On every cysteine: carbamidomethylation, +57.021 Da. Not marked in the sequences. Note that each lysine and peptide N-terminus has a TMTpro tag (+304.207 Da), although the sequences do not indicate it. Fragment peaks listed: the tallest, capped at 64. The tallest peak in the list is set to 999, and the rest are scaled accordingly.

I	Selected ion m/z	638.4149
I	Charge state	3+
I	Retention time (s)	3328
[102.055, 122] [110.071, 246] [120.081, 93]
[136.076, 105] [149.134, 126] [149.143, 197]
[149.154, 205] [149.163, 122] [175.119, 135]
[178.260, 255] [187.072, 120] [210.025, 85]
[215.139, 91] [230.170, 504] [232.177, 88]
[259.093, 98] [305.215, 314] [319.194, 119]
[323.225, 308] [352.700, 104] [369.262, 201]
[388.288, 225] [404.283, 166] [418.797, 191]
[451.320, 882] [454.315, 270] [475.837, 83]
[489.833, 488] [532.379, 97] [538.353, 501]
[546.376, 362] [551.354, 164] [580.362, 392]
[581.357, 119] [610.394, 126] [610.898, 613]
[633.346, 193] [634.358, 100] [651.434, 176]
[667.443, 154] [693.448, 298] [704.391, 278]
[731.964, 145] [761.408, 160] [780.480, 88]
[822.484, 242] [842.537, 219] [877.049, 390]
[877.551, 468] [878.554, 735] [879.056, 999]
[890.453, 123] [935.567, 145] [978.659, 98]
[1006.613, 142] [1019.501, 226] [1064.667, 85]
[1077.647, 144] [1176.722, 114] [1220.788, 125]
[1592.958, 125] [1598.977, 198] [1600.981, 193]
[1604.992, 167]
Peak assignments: 451.32 y1 +K, 580.36 y2 +E, 693.45 y3 +I, 822.48 y4 +E, 935.57 y5 +L, 1006.61 y6 +A, 1077.65 y7 +A, 1176.72 y8 +V, 369.26 b1(2+) +K, 418.80 b2(2+) +V, 454.32 b3(2+) +A, 978.66 b4 +A, 489.83 b4(2+), 546.38 b5(2+) +L, 1220.79 b6 +E, 610.90 b6(2+), 667.44 b7(2+) +I, 731.96 b8(2+) +E, 102.06 Imm-E, 305.22 whole tag
What it could be:
- KVAALEIEK, firm, 99%
Modifications: only the fixed ones
Intensity explained: 37%
Protein's organism: Mus musculus
Precursor neutral mass: 1912.223 Da
Residues the ladder does not order: none

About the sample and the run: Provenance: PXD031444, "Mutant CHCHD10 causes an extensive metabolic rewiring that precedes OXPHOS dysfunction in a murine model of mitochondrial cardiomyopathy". Sample source (organism): Mus musculus. The peptides result from digestion with trypsin. Instrument: Orbitrap Fusion Lumos (fragmentation by HCD).